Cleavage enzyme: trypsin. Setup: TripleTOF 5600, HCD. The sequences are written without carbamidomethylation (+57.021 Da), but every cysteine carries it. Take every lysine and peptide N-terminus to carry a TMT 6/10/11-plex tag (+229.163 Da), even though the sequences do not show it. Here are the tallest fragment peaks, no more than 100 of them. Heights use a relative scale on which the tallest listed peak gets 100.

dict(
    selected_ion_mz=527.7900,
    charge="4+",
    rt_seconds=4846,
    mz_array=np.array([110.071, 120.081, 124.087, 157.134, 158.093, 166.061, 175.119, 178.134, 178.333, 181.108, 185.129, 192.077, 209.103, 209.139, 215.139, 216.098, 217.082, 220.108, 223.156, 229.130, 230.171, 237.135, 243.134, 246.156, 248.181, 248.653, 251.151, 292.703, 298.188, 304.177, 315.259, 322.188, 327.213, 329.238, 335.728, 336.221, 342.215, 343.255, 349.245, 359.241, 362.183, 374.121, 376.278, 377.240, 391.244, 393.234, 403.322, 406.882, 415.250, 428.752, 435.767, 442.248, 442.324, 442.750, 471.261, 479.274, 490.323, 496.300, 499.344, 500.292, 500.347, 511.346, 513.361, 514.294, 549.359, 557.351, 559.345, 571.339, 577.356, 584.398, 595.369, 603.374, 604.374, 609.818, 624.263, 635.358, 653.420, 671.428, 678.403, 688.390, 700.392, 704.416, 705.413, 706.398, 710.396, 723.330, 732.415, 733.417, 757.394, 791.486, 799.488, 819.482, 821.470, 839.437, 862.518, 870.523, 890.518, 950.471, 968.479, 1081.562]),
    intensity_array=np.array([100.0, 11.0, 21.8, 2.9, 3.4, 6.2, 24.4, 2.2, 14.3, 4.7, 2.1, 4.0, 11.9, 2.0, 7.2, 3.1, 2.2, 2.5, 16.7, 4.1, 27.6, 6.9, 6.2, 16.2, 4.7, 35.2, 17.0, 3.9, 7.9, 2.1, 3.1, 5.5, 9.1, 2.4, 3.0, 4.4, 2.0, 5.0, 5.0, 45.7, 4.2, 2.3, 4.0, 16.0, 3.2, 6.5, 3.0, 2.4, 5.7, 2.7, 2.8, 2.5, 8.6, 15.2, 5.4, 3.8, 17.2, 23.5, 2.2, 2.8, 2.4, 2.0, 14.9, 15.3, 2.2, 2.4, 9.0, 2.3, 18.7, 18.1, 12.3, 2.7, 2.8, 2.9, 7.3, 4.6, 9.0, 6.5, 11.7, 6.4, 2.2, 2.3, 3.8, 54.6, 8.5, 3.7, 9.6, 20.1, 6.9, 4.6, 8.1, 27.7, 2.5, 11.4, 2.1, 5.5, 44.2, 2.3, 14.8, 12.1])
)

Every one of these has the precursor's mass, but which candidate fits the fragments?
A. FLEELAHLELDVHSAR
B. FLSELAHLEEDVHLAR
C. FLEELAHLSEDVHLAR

FLSELAHLEEDVHLAR, labeled B.

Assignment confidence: 0.99
What each peak is: imm(H) (110.07) | imm(F) (120.08) | int LA-CO (157.13) | y1-NH3 (158.09) | y1 (175.12) | int AH-CO (181.11) | int LA (185.13) | int AH (209.10) | int VH-CO (209.14) | int EL-CO (215.14) | int SE (217.08) | int HL-CO (223.16) | y2-NH3 (229.13) | whole tag (230.17) | int VH (237.14) | int EL (243.13) | y2 (246.16) | y4^2+ (248.65) | int HL (251.15) | y5^2+ (298.19) | int LAH (322.19) | y3-NH3 (342.22) | a1 (349.25) | y3 (359.24) | int EED (374.12) | b1 (377.24) | y10^3+ (406.88) | y4-NH3 (479.27) | b2 (490.32) | y4 (496.30) | b7^2+ (514.29) | a3 (549.36) | b3-H2O (559.35) | b3 (577.36) | y5 (595.37) | y10^2+ (609.82) | b9^2+ (635.36) | a4 (678.40) | b4-H2O (688.39) | b4 (706.40) | y6 (710.40) | b11^2+ (757.39) | a5 (791.49) | b5 (819.48) | y7 (839.44) | b6 (890.52) | y8-H2O (950.47) | y8 (968.48) | y9 (1081.56)